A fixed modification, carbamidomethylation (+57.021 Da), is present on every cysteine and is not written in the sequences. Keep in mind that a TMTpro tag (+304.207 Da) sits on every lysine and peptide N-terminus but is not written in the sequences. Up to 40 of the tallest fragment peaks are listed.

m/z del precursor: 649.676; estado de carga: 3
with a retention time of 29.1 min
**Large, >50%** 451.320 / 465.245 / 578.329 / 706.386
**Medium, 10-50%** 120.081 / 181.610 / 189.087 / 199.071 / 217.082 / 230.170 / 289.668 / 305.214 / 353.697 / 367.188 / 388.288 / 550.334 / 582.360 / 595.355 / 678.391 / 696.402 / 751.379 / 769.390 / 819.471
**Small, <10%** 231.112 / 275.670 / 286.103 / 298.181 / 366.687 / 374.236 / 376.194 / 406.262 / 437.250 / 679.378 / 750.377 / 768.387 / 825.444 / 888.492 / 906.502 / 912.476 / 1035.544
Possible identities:
- CLQLSESENMK (near certain)
Chemical formula: C69[13C]14H141N17[15N]4O27S2 | Matched intensity: 72% | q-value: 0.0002 | Organism: Homo sapiens | Precursor neutral mass: 1946.006 Da | Order not shown by the fragments: none
Labelled peaks:
- 189.087: int(SE-CO)
- 199.071: int(SE-H2O)
- 217.082: int(SE)
- 305.214: cleaved tag
- 437.250: a1
- 451.320: y1
- 465.245: b1
- 550.334: a2
- 578.329: b2
- 582.360: y2
- 678.391: a3
- 679.378: y3-NH3
- 696.402: y3
- 706.386: b3
- 819.471: b4
- 825.444: y4
- 888.492: b5-H2O
- 906.502: b5
- 912.476: y5
- 1035.544: b6

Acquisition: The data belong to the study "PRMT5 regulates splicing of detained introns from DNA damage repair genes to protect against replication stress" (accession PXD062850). Sample: Homo sapiens. Recorded for this sample: material: Merkel cell carcinoma cells. Digested with trypsin. For these measurements the instrument was Orbitrap Eclipse and fragmentation was done by HCD.